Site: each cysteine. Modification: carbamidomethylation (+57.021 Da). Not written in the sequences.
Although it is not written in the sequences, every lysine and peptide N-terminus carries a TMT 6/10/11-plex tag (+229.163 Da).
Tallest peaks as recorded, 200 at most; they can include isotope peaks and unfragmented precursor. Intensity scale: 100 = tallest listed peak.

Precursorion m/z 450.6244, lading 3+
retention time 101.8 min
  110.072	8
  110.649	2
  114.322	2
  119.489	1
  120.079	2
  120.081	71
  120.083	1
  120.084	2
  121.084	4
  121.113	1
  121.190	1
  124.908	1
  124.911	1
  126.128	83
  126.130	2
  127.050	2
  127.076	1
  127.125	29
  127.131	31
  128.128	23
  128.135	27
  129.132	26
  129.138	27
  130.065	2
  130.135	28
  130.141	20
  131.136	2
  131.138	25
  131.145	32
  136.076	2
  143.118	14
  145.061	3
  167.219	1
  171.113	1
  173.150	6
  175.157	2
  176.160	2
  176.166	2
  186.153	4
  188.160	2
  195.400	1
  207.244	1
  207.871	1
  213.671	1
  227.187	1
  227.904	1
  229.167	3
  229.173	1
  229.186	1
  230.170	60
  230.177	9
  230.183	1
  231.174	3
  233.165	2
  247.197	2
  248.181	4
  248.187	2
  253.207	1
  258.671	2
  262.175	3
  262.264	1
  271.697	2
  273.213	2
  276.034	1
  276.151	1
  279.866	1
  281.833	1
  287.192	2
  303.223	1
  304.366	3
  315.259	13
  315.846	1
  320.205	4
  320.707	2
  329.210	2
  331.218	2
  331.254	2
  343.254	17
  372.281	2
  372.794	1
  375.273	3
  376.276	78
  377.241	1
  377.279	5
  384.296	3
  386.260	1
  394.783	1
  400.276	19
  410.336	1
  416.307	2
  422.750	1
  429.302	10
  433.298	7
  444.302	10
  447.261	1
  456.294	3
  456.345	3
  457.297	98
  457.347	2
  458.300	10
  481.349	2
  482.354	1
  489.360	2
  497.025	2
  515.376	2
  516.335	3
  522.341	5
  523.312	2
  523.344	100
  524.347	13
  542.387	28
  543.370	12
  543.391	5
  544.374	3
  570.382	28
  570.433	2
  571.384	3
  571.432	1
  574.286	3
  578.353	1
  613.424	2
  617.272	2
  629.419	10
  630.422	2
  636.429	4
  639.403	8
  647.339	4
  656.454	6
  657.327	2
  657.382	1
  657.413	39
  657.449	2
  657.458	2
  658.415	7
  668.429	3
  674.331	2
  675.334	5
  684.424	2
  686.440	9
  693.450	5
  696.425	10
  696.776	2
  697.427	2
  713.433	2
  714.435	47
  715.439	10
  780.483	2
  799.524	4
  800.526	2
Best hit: IGGISGIFK - firm
PTMs: only the fixed ones | Molecular formula: C58[13C]8H110N12[15N]2O15 | Error: +2.2 ppm | Share of listed intensity explained: 82% | Cleavages seen: 8 of 8 | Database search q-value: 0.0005 | Species: Homo sapiens | Observed mass: 1348.851 Da | Order not shown by the fragments: none
Fragment annotation:
120.081	immonium F
121.084	immonium F 13C
126.128	reporter ion
126.130	reporter ion
127.050	int. SG-H2O
127.125	reporter ion
127.131	reporter ion
128.128	reporter ion
128.135	reporter ion
129.132	reporter ion
129.138	reporter ion
130.135	reporter ion
130.141	reporter ion
131.136	reporter ion
131.138	reporter ion
131.145	reporter ion
143.118	int. GI-CO
145.061	int. SG
171.113	int. GI
230.170	intact tag
231.174	intact tag 13C
262.175	y2^2
315.259	a1
343.254	b1
372.281	a2
376.276	y1
377.279	y1 13C
400.276	b2
429.302	a3
457.297	b3
458.300	b3 13C
523.344	y2
524.347	y2 13C
542.387	a4
543.391	a4 13C
570.382	b4
571.384	b4 13C
629.419	a5
630.422	a5 13C
636.429	y3
639.403	b5-H2O
657.413	b5
658.415	b5 13C
686.440	a6
693.450	y4
696.425	b6-H2O
697.427	b6-H2O 13C
714.435	b6
715.439	b6 13C
780.483	y5

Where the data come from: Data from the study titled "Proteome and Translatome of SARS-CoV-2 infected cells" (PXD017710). The sample material stems from Homo sapiens. Recorded for this sample: run type: fraction series; material: cells; fraction: 8. Protease: trypsin. Acquisition: HCD on Q Exactive HF.